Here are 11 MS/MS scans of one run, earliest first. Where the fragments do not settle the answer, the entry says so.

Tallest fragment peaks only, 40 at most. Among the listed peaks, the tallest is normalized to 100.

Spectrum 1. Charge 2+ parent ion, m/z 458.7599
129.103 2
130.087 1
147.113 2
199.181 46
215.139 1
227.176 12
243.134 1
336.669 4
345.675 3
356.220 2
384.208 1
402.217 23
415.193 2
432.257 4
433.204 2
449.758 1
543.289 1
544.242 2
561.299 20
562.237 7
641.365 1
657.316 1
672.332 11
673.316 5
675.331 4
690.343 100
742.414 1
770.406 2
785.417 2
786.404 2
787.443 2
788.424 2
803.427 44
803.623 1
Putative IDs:
1. LLEEREK - 99%
Formula: C39H69N11O14 | Matched intensity: 94% | Protein: A-type ATP synthase subunit E (atpE, Q6LYF0)
Matched peaks: 147.113 = y1, 432.257 = y3, 561.299 = y4, 690.343 = y5, 345.675 = y5 2+, 803.427 = y6, 402.217 = y6 2+, 227.176 = b2, 356.220 = b3, 641.365 = b5, 770.406 = b6, 129.103 = y1-H2O, 130.087 = y1-NH3, 543.289 = y4-H2O, 672.332 = y5-H2O, 673.316 = y5-NH3, 336.669 = y5-H2O 2+, 785.417 = y6-H2O, 786.404 = y6-NH3, 199.181 = a2, 742.414 = a6, 449.758 = precursor-H2O 2+, 215.139 = int. LE-CO, 243.134 = int. LE, 415.193 = int. EER, 544.242 = int. EERE

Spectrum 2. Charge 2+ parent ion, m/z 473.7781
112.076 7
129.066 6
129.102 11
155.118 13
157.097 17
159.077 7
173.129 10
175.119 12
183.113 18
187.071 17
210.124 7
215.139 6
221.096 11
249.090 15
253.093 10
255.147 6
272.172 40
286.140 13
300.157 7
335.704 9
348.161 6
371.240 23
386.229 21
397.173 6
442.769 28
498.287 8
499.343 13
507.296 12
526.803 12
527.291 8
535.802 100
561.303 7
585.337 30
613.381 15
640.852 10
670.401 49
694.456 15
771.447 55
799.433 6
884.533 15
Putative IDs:
1. HDPIIVPR - 95%
Formula: C43H71N13O11 | Matched intensity: 16% | Protein: Chorismate synthase (aroC, Q6LXL7)
Matched peaks: 175.119 = y1, 272.172 = y2, 371.240 = y3, 694.456 = y6, 253.093 = b2, 255.147 = y2-NH3
Looks chimeric with: M[+15.9949]TVGELTGNKVPR, 3+, precursor 473.25. Ions: 249.090 = b2, 348.161 = b3, 613.381 = y5, 670.401 = y6, 771.447 = y7, 884.533 = y8

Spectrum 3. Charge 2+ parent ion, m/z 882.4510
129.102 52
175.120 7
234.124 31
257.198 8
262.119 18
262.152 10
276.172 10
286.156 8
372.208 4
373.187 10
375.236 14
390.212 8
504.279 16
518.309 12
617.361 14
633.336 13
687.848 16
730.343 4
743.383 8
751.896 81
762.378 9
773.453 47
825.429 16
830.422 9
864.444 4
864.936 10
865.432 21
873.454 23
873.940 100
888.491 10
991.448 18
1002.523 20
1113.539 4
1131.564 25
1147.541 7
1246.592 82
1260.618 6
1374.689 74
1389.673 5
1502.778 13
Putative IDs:
1. NFKKDENDGVIEISR - 99%
Formula: C75H122N22O27 | Matched intensity: 81% | Protein: Tungsten containing formylmethanofuran dehydrogenase, subunit F (fwdF, Q6LXV1)
Matched peaks: 175.120 = y1, 262.152 = y2, 375.236 = y3, 504.279 = y4, 617.361 = y5, 773.453 = y7, 1002.523 = y9, 1131.564 = y10, 1246.592 = y11, 1374.689 = y12, 687.848 = y12 2+, 751.896 = y13 2+, 825.429 = y14 2+, 262.119 = b2, 390.212 = b3, 518.309 = b4, 633.336 = b5, 762.378 = b6, 991.448 = b8, 1147.541 = b10, 1260.618 = b11, 1389.673 = b12, 743.383 = y13-NH3 2+, 373.187 = b3-NH3, 234.124 = a2, 873.940 = precursor-NH3 2+, 257.198 = int. KK, 276.172 = int. FK

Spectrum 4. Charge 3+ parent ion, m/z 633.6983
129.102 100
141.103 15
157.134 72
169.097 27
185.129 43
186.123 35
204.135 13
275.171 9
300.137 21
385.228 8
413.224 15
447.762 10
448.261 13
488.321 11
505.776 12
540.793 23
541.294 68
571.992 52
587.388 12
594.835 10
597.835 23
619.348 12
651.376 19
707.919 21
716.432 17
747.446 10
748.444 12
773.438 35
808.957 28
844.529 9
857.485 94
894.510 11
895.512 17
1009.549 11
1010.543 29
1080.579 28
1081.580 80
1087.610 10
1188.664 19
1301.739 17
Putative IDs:
1. GKPAMILTNEKEVSLIR - 99%
Formula: C83H147N23O25S | Matched intensity: 42% | Protein: Diaminopimelate decarboxylase (lysA, Q6LXZ3)
Matched peaks: 488.321 = y4, 587.388 = y5, 716.432 = y6, 844.529 = y7, 1087.610 = y9, 1188.664 = y10, 594.835 = y10 2+, 1301.739 = y11, 651.376 = y11 2+, 707.919 = y12 2+, 773.438 = y13 2+, 808.957 = y14 2+, 857.485 = y15 2+, 571.992 = y15 3+, 186.123 = b2, 169.097 = b2-NH3, 300.137 = int. PAM, 413.224 = int. PAMI

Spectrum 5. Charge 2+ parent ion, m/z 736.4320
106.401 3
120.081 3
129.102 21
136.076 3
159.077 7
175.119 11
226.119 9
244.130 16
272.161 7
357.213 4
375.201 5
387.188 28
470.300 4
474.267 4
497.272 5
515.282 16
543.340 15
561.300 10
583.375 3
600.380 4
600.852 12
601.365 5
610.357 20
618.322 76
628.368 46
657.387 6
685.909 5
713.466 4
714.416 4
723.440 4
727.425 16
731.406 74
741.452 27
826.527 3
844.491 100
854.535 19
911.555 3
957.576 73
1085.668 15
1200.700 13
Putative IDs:
1. TGLDKLLLGSVAER - 99%
Formula: C64H114N18O21 | Matched intensity: 90% | Protein: Universal stress protein (Usp) (MMP0585, Q6LZN9)
Matched peaks: 175.119 = y1, 375.201 = y3, 474.267 = y4, 561.300 = y5, 618.322 = y6, 731.406 = y7, 844.491 = y8, 957.576 = y9, 1085.668 = y10, 543.340 = y10 2+, 1200.700 = y11, 600.852 = y11 2+, 685.909 = y13 2+, 159.077 = b2, 272.161 = b3, 387.188 = b4, 515.282 = b5, 628.368 = b6, 741.452 = b7, 854.535 = b8, 911.555 = b9, 497.272 = b5-H2O, 610.357 = b6-H2O, 723.440 = b7-H2O, 727.425 = precursor-H2O 2+, 244.130 = int. DK, 357.213 = int. LDK, 470.300 = int. LDKL

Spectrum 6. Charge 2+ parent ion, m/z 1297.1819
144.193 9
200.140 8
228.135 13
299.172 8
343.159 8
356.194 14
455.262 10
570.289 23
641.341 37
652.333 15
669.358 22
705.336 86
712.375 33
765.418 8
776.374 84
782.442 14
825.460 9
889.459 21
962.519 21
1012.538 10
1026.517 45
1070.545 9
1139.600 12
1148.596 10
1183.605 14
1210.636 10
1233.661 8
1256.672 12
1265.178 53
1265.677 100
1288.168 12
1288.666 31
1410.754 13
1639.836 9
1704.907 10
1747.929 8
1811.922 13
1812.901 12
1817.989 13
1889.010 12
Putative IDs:
1. NLAGVDVITANDLSAIHIAPGTM[+15.9949]AGR - 99%
Formula: C110H185N33O37S | Matched intensity: 92% | Protein: Large ribosomal subunit protein uL4 (rpl4, P60846)
Matched peaks: 705.336 = y7, 776.374 = y8, 889.459 = y9, 1026.517 = y10, 1139.600 = y11, 1210.636 = y12, 1410.754 = y14, 1639.836 = y16, 1811.922 = y18, 1012.538 = y20 2+, 228.135 = b2, 299.172 = b3, 356.194 = b4, 455.262 = b5, 570.289 = b6, 669.358 = b7, 782.442 = b8, 1183.605 = b12, 1704.907 = b17, 1817.989 = b18, 1889.010 = b19, 641.341 = y7-CH4SO, 712.375 = y8-CH4SO, 825.460 = y9-CH4SO, 962.519 = y10-CH4SO, 652.333 = b7-NH3, 765.418 = b8-NH3, 200.140 = a2, 1265.178 = precursor-CH4SO 2+, 1288.168 = precursor-H2O 2+, 1288.666 = precursor-NH3 2+, 343.159 = int. NDL, 1265.677 = precursor-CH4SO 2+ 13C

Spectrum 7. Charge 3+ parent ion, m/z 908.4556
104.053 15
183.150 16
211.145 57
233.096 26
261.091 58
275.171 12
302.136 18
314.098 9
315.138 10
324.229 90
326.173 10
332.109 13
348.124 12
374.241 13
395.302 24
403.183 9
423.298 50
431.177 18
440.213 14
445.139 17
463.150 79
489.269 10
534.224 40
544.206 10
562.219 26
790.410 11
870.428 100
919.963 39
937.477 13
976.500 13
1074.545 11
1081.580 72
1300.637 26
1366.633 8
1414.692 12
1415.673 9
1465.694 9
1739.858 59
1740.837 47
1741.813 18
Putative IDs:
1. MESDVPLIVPEVNPEHFGMLDVQK - 99%
Formula: C121H191N29O38S2 | Matched intensity: 81% | Protein: Aspartate-semialdehyde dehydrogenase (asd, Q6LXG0)
Matched peaks: 275.171 = y2, 374.241 = y3, 489.269 = y4, 790.410 = y7, 937.477 = y8, 1074.545 = y9, 1300.637 = y11, 1414.692 = y12, 1739.858 = y15, 870.428 = y15 2+, 919.963 = y16 2+, 976.500 = y17 2+, 261.091 = b2, 348.124 = b3, 463.150 = b4, 562.219 = b5, 445.139 = b4-H2O, 544.206 = b5-H2O, 233.096 = a2, 534.224 = a5, 183.150 = int. PL-CO, 211.145 = int. PL, 302.136 = int. SDV, 314.098 = int. ESD-H2O, 324.229 = int. PLI, 326.173 = int. VPE, 332.109 = int. ESD, 423.298 = int. VPLI, 431.177 = int. ESDV, 440.213 = int. PEVN, 104.053 = M immonium

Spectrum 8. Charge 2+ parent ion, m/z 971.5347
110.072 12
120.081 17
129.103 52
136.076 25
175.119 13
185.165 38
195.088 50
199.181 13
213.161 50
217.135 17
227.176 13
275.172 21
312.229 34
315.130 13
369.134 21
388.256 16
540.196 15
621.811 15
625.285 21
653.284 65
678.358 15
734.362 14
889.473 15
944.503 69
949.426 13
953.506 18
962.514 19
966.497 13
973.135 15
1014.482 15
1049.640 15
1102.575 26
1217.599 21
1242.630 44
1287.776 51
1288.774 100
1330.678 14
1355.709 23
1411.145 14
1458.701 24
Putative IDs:
1. AIGGDASKLNEAVQSLLQK - 60%
Matched peaks: 275.172 = y2, 388.256 = y3, 129.103 = y1-H2O, 889.473 = b18-H2O 2+, 962.514 = precursor-H2O 2+

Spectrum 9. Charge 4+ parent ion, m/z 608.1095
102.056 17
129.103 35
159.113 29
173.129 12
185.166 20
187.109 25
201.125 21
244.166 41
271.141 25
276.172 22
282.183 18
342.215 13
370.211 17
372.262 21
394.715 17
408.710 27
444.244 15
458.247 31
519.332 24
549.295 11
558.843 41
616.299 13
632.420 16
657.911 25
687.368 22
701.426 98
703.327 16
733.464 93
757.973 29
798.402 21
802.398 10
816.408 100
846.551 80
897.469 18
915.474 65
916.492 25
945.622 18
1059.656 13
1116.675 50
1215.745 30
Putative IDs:
1. ISKETGAEVISVVGNVITIFKPK - 99%
Formula: C111H189N27O33 | Matched intensity: 88% | Protein: CRM domain-containing protein (MMP0155, Q6M0W3)
Matched peaks: 244.166 = y2, 372.262 = y3, 519.332 = y4, 632.420 = y5, 733.464 = y6, 846.551 = y7, 945.622 = y8, 1059.656 = y9, 1116.675 = y10, 558.843 = y10 2+, 1215.745 = y11, 657.911 = y12 2+, 701.426 = y13 2+, 757.973 = y14 2+, 201.125 = b2, 687.368 = b7, 816.408 = b8, 408.710 = b8 2+, 915.474 = b9, 458.247 = b9 2+, 129.103 = y1-H2O, 798.402 = b8-H2O, 897.469 = b9-H2O, 549.295 = b11-H2O 2+, 173.129 = a2, 159.113 = int. SV-CO, 187.109 = int. SV, 271.141 = int. VGN, 276.172 = int. FK, 370.211 = int. VVGN, 102.056 = E immonium

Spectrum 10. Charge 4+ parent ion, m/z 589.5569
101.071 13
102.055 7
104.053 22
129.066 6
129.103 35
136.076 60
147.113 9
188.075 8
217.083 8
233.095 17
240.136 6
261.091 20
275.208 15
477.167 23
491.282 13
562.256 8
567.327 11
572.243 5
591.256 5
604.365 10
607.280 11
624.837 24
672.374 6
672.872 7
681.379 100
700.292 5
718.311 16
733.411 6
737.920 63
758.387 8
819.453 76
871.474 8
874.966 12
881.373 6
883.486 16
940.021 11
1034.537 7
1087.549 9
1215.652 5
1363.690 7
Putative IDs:
1. METDLQYLIDRIMEISEKK - 99%
Formula: C102H171N25O34S2 | Matched intensity: 88% | Protein: Modulator of DNA gyrase (MMP1525, Q6LX28)
Matched peaks: 147.113 = y1, 275.208 = y2, 491.282 = y4, 604.365 = y5, 733.411 = y6, 567.327 = y9 2+, 624.837 = y10 2+, 681.379 = y11 2+, 737.920 = y12 2+, 819.453 = y13 2+, 883.486 = y14 2+, 940.021 = y15 2+, 261.091 = b2, 477.167 = b4, 718.311 = b6, 881.373 = b7, 129.103 = y1-H2O, 672.374 = y11-H2O 2+, 874.966 = y14-NH3 2+, 572.243 = b5-H2O, 700.292 = b6-H2O, 233.095 = a2, 217.083 = int. TD, 101.071 = Q immonium, 102.055 = E immonium, 104.053 = M immonium, 136.076 = Y immonium, 672.872 = y11-H2O 2+ 13C

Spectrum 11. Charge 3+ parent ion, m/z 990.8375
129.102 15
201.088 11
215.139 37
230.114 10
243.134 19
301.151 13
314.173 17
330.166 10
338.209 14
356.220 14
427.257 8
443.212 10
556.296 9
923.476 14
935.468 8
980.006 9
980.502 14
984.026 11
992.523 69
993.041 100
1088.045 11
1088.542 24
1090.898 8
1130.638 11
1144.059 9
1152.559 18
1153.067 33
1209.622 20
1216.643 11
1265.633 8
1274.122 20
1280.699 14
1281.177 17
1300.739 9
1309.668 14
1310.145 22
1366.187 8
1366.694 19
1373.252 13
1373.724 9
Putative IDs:
1. EILAEIESELSNNYEVLRAPFGWYK - 60%
Matched peaks: 243.134 = b2, 356.220 = b3, 427.257 = b4, 556.296 = b5, 1209.622 = b21 2+, 129.102 = y1-H2O, 338.209 = b3-H2O, 215.139 = a2

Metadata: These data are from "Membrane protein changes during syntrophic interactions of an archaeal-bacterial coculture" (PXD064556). The study's record names Nitratidesulfovibrio vulgaris str. Hildenborough and Methanococcus maripaludis S2. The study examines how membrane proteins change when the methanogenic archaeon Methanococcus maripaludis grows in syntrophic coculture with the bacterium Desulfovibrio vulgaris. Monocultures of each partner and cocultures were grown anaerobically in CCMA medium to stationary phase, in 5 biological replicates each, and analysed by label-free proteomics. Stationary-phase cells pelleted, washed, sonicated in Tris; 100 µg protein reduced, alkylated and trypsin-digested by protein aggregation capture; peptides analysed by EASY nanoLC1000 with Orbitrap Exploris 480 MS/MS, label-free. Recorded for this sample: treatment: monoculture; material: whole cells; medium: CCMA medium, anaerobic, 37 °C; time: stationary phase. Digested with trypsin. Instrument and fragmentation method: Orbitrap Exploris 480, HCD.